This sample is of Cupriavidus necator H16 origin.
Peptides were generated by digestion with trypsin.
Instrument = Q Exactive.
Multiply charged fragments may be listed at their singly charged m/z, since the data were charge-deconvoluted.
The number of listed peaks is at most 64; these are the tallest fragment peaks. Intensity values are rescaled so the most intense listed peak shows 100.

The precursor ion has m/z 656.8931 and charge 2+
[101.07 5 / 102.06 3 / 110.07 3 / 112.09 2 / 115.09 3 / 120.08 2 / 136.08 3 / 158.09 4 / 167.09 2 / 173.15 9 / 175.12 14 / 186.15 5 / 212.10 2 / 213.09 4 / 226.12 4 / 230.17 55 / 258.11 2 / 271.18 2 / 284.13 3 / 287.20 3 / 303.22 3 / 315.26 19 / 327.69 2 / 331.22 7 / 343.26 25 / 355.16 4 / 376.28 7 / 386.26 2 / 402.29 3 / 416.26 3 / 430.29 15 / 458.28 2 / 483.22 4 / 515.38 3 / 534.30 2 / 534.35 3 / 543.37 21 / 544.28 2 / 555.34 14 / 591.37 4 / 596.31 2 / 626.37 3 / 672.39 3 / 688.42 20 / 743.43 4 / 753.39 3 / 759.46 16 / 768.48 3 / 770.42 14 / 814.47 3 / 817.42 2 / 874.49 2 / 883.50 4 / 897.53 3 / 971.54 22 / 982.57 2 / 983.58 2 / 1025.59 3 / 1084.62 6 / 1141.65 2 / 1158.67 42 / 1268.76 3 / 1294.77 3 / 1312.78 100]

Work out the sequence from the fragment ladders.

The neutral mass is 1311.772 Da for the 2+ precursor at m/z 656.8931.

y series | from C-terminus | start H2O + H+ (19.018):
y1 175.12: +156.10 = R
y3 416.26: +241.14 = perhaps L/I + Q (order unknown)
y ion 770.42: +354.16 = residues not identified by this step
y ion 883.50: +113.08 = L/I
y ion 982.57: +99.07 = V
From the final y ion to the full peptide (MH+): 330.21 = T with the terminal +229.16

We read the b series from the N-terminus, starting from a proton (1.007):
b1 331.22: +330.21 = T with the terminal +229.16
b2 430.29: +99.07 = V
b3 543.37: +113.08 = L/I
b5 768.48: +225.11 = perhaps P + Q (order unknown)
b6 897.53: +129.05 = E
b7 1025.59: +128.06 = Q
Going from the last b ion to the whole peptide (MH+ minus water): 269.18 = perhaps L/I + R (order unknown)

The complement of y 175.12 lies 113.08 from b 1025.59: L/I

Putting the steps together: (+229.16)-TVL[225.11 Da]EQLR. This is not a full sequence. Each L may be isoleucine.

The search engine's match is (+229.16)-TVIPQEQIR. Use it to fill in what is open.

225.11: PQ, 225.111 by calculation
Whole peptide: calculated 1311.771 Da, measured 1311.772.

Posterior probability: 0.99
Interpreted peaks:
mz,ion
101.07,imm. Q
102.06,imm. E
112.09,imm. R-NH3
158.09,y1-NH3
175.12,y1
230.17,cleaved tag
271.18,y2-NH3
303.22,a1
331.22,b1
402.29,a2
416.26,y3
430.29,b2
515.38,a3
543.37,b3
753.39,y6-NH3
768.48,b5
770.42,y6
883.50,y7
897.53,b6
982.57,y8
983.58,y8 M+1
1025.59,b7
1312.78,p